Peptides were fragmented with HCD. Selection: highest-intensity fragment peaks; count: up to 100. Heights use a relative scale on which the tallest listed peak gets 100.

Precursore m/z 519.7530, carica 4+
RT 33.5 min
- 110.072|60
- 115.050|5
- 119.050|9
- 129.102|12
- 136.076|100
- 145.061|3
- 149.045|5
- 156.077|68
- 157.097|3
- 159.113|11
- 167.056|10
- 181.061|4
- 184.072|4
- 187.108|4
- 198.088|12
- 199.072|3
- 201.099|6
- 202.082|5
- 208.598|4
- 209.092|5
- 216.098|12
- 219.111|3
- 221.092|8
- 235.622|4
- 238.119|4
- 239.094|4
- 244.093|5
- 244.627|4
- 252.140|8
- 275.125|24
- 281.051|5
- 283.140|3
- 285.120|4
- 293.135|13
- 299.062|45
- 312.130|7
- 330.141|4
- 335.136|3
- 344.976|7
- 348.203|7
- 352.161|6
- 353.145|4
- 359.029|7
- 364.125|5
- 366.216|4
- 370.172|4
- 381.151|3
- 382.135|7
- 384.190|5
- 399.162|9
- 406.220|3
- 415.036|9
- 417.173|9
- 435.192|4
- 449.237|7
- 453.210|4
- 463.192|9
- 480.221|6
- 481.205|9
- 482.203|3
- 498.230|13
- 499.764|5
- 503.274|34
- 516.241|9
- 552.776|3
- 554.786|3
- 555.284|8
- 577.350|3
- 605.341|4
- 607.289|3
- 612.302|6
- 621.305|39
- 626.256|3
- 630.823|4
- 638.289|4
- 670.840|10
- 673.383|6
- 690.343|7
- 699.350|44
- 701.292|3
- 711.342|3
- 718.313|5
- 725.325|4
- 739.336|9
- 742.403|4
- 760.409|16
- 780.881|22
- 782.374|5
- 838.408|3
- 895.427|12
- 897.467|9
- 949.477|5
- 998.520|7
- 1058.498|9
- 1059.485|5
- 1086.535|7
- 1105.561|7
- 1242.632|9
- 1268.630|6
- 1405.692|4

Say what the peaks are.
  110.072 immonium H
  115.050 b2+
  129.102 internal-GV-CO
  136.076 y3+++
  145.061 internal-GS
  156.077 y1+
  157.097 internal-GV
  159.113 internal-SV-CO
  184.072 b3-H2O+
  187.108 internal-SV
  198.088 internal-SQ-H2O
  202.082 b3+
  216.098 internal-SQ
  221.092 internal-YG
  244.093 internal-DQ
  252.140 y4++
  275.125 y2-H2O+
  293.135 y2+
  312.130 b4-H2O+
  330.141 b4+
  348.203 internal-PLH
  399.162 b5-H2O+
  406.220 y3+
  417.173 b5+
  449.237 y8++
  482.203 internal-DQTH
  498.230 b6-H2O+
  499.764 y9++
  503.274 y4+
  516.241 b6+
  554.786 y10-H2O++
  612.302 y11-H2O++
  621.305 y11++
  670.840 y12++
  673.383 y6+
  690.343 y13-H2O++
  699.350 y13++
  718.313 b8-H2O+
  742.403 y7-H2O+
  760.409 y7+
  780.881 y14++
  897.467 y8+
  998.520 y9+

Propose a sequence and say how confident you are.
1. GGSQSVYGVDQTHSGLPLHH, 0.99

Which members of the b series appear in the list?
b2, b3, b4, b5 and b6.

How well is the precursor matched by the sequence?
m/z calculated: 519.7528. Resulting error: +0.4 ppm.